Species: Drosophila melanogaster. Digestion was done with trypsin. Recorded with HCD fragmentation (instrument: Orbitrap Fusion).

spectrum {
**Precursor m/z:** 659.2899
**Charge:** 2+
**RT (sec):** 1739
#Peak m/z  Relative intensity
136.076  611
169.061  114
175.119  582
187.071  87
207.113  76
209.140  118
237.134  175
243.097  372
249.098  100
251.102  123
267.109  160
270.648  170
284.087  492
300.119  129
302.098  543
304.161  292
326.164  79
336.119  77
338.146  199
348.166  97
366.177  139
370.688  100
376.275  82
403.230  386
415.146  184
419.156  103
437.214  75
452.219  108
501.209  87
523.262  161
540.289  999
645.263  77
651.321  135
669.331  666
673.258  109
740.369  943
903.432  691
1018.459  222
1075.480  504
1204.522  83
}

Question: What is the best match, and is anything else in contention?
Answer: (+42.01)-AEGDYAEHVER
ID confidence: 0.99
Next best: none in contention

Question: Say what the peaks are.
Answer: {"136.076": "Imm-Y", "169.061": "int(EG-H2O)", "175.119": "y1", "187.071": "int(EG)", "209.140": "int(HV-CO)", "237.134": "int(HV)", "243.097": "b2", "249.098": "int(EH-H2O)", "267.109": "int(EH)", "284.087": "int(EGD-H2O)", "300.119": "b3", "302.098": "int(EGD)", "304.161": "y2", "326.164": "y5-H2O(2+)", "336.119": "int(GDY)", "338.146": "int(AEH)", "348.166": "int(EHV-H2O)", "366.177": "int(EHV)", "370.688": "y6(2+)", "403.230": "y3", "415.146": "b4", "437.214": "int(AEHV)", "452.219": "y7(2+)", "501.209": "int(YAEH)", "523.262": "y4-NH3", "540.289": "y4", "651.321": "y5-H2O", "669.331": "y5", "740.369": "y6", "903.432": "y7", "1018.459": "y8", "1075.480": "y9", "1204.522": "y10"}

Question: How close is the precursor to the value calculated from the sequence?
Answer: From the calculated m/z, 659.2889, an error of +1.5 ppm follows.

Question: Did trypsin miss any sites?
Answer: It has none.